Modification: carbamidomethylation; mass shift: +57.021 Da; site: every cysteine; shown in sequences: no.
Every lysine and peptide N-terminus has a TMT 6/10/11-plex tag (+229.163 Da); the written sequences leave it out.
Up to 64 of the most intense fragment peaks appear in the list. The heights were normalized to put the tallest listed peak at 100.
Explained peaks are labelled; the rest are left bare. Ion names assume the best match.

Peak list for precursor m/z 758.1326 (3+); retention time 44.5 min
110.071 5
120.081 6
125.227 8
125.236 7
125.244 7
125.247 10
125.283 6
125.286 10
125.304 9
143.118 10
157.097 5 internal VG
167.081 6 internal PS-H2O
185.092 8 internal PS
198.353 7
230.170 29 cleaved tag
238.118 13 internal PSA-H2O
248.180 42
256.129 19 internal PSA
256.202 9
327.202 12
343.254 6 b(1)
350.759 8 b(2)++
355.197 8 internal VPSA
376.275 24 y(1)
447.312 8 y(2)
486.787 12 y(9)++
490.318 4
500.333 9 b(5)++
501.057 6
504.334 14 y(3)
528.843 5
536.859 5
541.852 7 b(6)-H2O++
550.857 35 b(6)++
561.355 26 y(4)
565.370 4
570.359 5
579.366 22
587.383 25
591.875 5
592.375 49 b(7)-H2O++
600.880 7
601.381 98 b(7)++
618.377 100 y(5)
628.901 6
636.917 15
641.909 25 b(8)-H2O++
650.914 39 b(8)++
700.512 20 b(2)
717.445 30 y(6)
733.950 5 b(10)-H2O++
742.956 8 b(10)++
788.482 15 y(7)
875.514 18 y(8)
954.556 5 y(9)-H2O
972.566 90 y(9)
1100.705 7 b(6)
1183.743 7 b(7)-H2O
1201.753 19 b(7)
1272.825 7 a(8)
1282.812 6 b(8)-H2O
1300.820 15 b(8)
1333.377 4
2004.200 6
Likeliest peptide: LKPTTTTVPSAVGGGAK
How sure: confident
Mods: only the fixed ones
Formula: C93[13C]12H181N22[15N]3O29
Error: -0.5 ppm
Bonds covered: 14 of 16
Species: Gadus morhua
Observed mass: 2271.376 Da

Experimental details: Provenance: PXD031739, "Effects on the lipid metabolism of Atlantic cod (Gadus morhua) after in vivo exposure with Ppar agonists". The sample was sourced from Gadus morhua. Liver lysed in urea, trypsin digested, TMT 10-plex labelled, high-pH reversed-phase fractionated into 8 fractions, 2-hour nano-LC gradient, Q Exactive HF. The sample: material: liver. Protease used: trypsin. Fragmentation: HCD.